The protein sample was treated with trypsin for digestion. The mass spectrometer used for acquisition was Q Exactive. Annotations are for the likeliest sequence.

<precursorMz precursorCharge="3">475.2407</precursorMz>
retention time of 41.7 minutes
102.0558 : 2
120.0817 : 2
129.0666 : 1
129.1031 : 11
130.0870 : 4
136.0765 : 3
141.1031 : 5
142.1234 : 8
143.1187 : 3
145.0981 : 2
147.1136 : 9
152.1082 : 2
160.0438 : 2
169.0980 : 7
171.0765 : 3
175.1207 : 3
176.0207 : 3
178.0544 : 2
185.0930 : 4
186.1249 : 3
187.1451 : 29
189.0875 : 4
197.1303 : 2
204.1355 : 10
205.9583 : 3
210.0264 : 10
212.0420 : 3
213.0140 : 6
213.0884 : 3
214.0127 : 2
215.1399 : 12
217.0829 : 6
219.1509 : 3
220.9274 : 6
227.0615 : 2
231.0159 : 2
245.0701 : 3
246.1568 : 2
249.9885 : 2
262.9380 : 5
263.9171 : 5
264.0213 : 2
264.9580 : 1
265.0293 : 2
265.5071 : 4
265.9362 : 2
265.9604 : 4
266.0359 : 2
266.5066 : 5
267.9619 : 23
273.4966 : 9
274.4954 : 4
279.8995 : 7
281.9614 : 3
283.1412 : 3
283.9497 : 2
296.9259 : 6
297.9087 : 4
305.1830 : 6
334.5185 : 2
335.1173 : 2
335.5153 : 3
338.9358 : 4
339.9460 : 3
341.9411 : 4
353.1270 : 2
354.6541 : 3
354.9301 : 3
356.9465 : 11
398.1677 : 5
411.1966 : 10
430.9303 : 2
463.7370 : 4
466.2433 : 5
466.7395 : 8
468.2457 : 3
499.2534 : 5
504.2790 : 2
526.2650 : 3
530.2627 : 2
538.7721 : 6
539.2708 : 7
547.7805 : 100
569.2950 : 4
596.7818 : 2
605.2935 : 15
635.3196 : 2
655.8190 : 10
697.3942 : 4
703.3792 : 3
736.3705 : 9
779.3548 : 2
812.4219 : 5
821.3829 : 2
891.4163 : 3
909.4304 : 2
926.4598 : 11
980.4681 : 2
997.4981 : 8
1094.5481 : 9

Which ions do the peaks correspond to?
[(129.1031, "y1-H2O+"), (130.0870, "y1-NH3+"), (136.0765, "imm. Y"), (141.1031, "internal-PA-CO"), (147.1136, "y1+"), (169.0980, "internal-PA"), (185.0930, "internal-DP-CO"), (186.1249, "y2-H2O+"), (187.1451, "a2+"), (189.0875, "internal-TD-CO"), (197.1303, "b2-H2O+"), (204.1355, "y2+"), (213.0884, "internal-DP"), (215.1399, "b2+"), (217.0829, "internal-TD"), (283.1412, "internal-PAN"), (305.1830, "y3+"), (398.1677, "internal-DPAN"), (463.7370, "y8++"), (468.2457, "y4+"), (499.2534, "y9++"), (526.2650, "internal-PANDK"), (538.7721, "y10-H2O++"), (539.2708, "y10-NH3++"), (547.7805, "y10++"), (569.2950, "y5+"), (596.7818, "y11-NH3++"), (605.2935, "y11++"), (655.8190, "y12++"), (697.3942, "y6+"), (812.4219, "y7+"), (909.4304, "y8-NH3+"), (926.4598, "y8+"), (980.4681, "y9-NH3+"), (997.4981, "y9+"), (1094.5481, "y10+")]

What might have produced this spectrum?
ITDPANDKTYTGK
Reliability: 0.99

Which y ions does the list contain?
y1, y2, y3, y4, y5, y6, y7, y8, y9, y10, y11 and y12.

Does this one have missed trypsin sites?
1 left uncut: after K8.